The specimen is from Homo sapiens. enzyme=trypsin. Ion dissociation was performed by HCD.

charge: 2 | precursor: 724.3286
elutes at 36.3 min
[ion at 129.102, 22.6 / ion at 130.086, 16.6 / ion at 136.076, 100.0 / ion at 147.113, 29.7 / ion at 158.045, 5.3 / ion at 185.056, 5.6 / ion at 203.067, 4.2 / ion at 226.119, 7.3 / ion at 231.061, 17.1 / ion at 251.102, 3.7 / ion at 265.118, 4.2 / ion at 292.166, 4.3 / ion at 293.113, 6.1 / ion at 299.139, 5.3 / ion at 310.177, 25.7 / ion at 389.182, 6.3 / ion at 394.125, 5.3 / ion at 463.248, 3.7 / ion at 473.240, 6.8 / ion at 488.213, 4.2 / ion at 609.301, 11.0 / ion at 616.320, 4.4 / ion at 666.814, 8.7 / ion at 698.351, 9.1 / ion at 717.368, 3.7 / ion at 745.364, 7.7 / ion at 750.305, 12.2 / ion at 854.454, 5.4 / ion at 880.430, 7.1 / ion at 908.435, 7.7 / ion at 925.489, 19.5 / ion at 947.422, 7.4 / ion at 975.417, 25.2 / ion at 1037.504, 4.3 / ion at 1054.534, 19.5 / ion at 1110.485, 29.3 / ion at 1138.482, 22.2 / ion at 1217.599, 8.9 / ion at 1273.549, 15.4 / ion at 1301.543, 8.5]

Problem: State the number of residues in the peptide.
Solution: Its length is 11 residues.

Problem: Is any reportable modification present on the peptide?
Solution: Yes, this peptide has deamidation on N1.

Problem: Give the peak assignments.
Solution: 147.11 y(1) +K, 310.18 y(2) +Y, 473.24 y(3) +Y, 698.35 y(5) +PQ, 854.45 y(6) +R, 925.49 y(7) +A, 463.25 y(7) 2+, 1054.53 y(8) +E, 1217.60 y(9) +Y, 609.30 y(9) 2+, 666.81 y(10) 2+ +D, 231.06 b(2) +N[Deamidated]D, 394.13 b(3) +Y, 750.31 b(6) +EAR, 975.42 b(8) +PQ, 488.21 b(8) 2+, 1138.48 b(9) +Y, 1301.54 b(10) +Y, 129.10 y(1)-H2O, 130.09 y(1)-NH3, 292.17 y(2)-H2O, 1037.50 y(8)-NH3, 203.07 a(2), 947.42 a(8), 1110.49 a(9), 1273.55 a(10), 226.12 int PQ, 265.12 int YE-CO, 293.11 int YE, 389.18 int PQY, 136.08 immonium Y

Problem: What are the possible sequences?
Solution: N[Deamidated]DYEARPQYYK
Confidence: high